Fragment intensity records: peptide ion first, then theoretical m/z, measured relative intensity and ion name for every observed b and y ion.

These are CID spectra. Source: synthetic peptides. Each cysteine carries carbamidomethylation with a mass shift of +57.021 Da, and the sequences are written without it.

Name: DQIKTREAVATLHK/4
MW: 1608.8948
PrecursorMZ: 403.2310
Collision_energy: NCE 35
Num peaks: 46
133.09 57 y3 3+
142.59 14 y2 2+
147.11 71 y1
166.77 2 y4 3+
190.45 8 y5 3+
199.13 68 y3 2+
223.47 17 y6 3+
243.14 19 b4 2+
244.09 284 b2
247.15 12 y7 3+
248.15 33 b6 3+
249.66 310 y4 2+
284.17 115 y2
285.17 128 y5 2+
290.17 9 y8 3+
291.16 7 b7 3+
293.66 41 b5 2+
334.71 12 y6 2+
342.20 36 y9 3+
357.18 138 b3
370.23 999 y7 2+
371.54 160 b10 3+
371.71 160 b6 2+
397.26 750 y3
405.22 4 b11 3+
418.58 77 y11 3+
434.75 36 y8 2+
436.24 61 b7 2+
442.92 23 b12 3+
456.28 488 y12 3+
488.60 463 b13 3+
498.30 386 y4
521.29 468 b9 2+
556.81 329 b10 2+
563.32 71 y10 2+
569.34 187 y5
586.32 37 b5
607.33 114 b11 2+
627.37 29 y11 2+
663.87 43 b12 2+
668.41 13 y6
732.40 3 b13 2+
742.42 1 b6
747.94 5 y13 2+
871.46 11 b7
942.50 2 b8

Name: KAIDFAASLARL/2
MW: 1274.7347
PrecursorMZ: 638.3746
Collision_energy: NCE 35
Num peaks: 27
200.14 32 b2
288.20 33 y2
313.22 101 b3
351.22 1 y7 2+
359.20 86 b7 2+
359.24 86 y3
424.75 5 y8 2+
428.25 438 b4
459.26 3 b9 2+
472.32 109 y4
482.27 9 y9 2+
559.36 325 y5
572.83 455 b11 2+
574.33 37 y11 2+
575.32 190 b5
630.39 560 y6
646.36 68 b6
701.43 559 y7
717.39 166 b7
804.43 69 b8
848.50 999 y8
917.51 66 b9
963.53 569 y9
988.55 45 b10
1076.61 480 y10
1144.65 6 b11
1147.65 488 y11

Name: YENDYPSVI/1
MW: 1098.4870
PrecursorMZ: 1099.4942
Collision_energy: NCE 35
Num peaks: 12
318.20 1 y3
407.16 30 b3
415.26 605 y4
522.18 58 b4
578.32 166 y5
685.25 497 b5
693.35 17 y6
782.30 43 b6
807.39 79 y7
869.33 73 b7
936.43 4 y8
968.40 999 b8